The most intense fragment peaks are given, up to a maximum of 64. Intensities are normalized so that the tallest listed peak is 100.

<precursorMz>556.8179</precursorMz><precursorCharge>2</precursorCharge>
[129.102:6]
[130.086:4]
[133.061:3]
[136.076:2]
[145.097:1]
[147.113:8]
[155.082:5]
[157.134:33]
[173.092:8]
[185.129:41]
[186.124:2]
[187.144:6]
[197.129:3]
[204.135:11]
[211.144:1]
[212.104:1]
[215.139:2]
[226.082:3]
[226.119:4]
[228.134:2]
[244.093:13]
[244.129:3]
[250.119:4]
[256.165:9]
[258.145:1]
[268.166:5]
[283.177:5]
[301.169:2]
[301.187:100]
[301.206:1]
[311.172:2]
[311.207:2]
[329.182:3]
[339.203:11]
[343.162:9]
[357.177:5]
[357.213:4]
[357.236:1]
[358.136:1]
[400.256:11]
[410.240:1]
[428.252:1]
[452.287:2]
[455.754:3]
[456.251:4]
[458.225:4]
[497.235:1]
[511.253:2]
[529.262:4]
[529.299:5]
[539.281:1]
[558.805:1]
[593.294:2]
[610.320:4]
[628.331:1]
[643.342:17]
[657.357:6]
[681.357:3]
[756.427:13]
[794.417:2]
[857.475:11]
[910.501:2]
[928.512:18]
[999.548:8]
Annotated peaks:
mz,ion
301.19,y3
185.13,b2
157.13,a2
928.51,y9
643.34,y6
756.43,y7
244.09,internal NE
400.26,y4
204.14,y2
857.48,y8
339.20,b4-H2O
343.16,internal NEV
256.17,b3
147.11,y1
173.09,internal AT
999.55,y10
129.10,y1-H2O
187.14,internal TI-CO
283.18,y3-H2O
529.30,y5
357.18,internal INE
155.08,internal PG
357.21,b4
130.09,y1-NH3
458.23,internal TINE
226.12,internal AAT-H2O
455.75,y9-H2O++
226.08,internal NE-H2O
329.18,internal TIN
244.13,internal AAT
197.13,internal VP
910.50,y9-H2O
452.29,b5-H2O
186.12,y2-H2O
228.13,internal IN
215.14,internal TI
311.17,internal TIN-H2O
145.10,internal AT-CO
Best candidate: LAATINEVPGK
How sure: 99%
PTMs: none
Calculated monoisotopic mass: 1111.6237 Da
Error: -2.2 ppm
Bonds covered: 10 of 10
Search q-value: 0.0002
Source protein: Large ribosomal subunit protein uL10 (rplJ, A0A2K8U631)
Residues: 150-160
Organism: Candidatus Thiodictyon
Precursor neutral mass: 1111.621 Da
Order taken from the database: none

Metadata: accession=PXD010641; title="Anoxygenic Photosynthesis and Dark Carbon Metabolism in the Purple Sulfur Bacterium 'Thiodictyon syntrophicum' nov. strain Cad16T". The biological source of the sample is Candidatus Thiodictyon syntrophicum str. Cad16. Recorded for this sample: strain: Cad16T; genome: GCA_002813775.1; material: cells from in situ dialysis bag culture; medium: autotrophic Pfennig's medium II; setting: Lake Cadagno chemocline, in situ. Digestion enzyme: trypsin. Fragmentation was carried out by HCD, with Q Exactive as the instrument.